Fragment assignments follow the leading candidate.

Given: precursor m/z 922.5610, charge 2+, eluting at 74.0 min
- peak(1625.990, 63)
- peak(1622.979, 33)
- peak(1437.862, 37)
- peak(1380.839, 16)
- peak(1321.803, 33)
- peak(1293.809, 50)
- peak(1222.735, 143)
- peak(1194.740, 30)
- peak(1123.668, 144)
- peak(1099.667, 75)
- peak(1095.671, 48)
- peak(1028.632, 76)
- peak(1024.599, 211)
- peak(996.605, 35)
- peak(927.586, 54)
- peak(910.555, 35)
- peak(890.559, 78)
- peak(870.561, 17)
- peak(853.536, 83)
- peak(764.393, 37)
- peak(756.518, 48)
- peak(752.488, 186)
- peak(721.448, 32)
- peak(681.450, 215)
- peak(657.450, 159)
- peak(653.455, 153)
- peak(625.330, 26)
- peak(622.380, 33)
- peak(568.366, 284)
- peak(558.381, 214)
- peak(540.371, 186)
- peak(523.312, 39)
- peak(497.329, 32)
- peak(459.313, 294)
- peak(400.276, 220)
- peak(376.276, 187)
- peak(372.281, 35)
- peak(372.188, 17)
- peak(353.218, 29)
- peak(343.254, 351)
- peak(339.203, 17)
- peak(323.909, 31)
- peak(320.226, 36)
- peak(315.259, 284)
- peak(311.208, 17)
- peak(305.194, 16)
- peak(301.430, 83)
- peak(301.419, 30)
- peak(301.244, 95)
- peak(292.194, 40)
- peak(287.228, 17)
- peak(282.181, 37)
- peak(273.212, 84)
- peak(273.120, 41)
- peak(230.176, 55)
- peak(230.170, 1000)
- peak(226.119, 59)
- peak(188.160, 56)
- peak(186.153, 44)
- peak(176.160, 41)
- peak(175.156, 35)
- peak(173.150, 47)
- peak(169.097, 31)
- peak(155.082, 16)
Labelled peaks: 230.17: cleaved tag, 343.25: b1, 459.31: y2-CH4SO, 315.26: a1, 568.37: b4, 400.28: b2, 681.45: b5, 558.38: y3-CH4SO, 1024.60: b9, 376.28: y1, 540.37: a4, 752.49: b6, 657.45: y4-CH4SO, 653.46: a5, 1123.67: b10, 1222.74: b11, 853.54: b7, 890.56: precursor-CH4SO^2, 1028.63: y8-CH4SO, 1099.67: y9-CH4SO, 226.12: internal GPA, 927.59: y7-CH4SO, 1293.81: a12, 756.52: y5-CH4SO, 1095.67: a10, 273.12: internal TGN, 523.31: y2, 1437.86: y13-CH4SO, 282.18: internal PAL, 372.28: a2, 910.56: b8, 996.61: a9, 1321.80: b12, 622.38: y3, 721.45: y4, 497.33: b3, 169.10: internal PA, 1194.74: a11, 353.22: internal PALA, 372.19: internal TGNV, 339.20: internal GPAL, 870.56: y6-CH4SO, 1380.84: y12-CH4SO, 155.08: internal GP
Plausible peptides:
#1 (tmt)-LGPALATGNVVVM(ox)K(tmt), probability 99%
Modifications: a TMT 6/10/11-plex tag on the N-terminus, oxidation on M13 and a TMT 6/10/11-plex tag on K14
Elemental formula: C77[13C]8H148N18[15N]2O22S
Calculated monoisotopic mass: 1843.1007 Da
Precursor error: +3.7 ppm
Share of listed intensity explained: 86%
Bonds covered: 13 of 13
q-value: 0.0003
Measured neutral mass: 1843.107 Da

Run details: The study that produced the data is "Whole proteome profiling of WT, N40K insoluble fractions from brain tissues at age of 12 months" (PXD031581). The sample is from Mus musculus. Protease used: trypsin. The mass spectrometer used was Q Exactive HF, with HCD as the fragmentation method.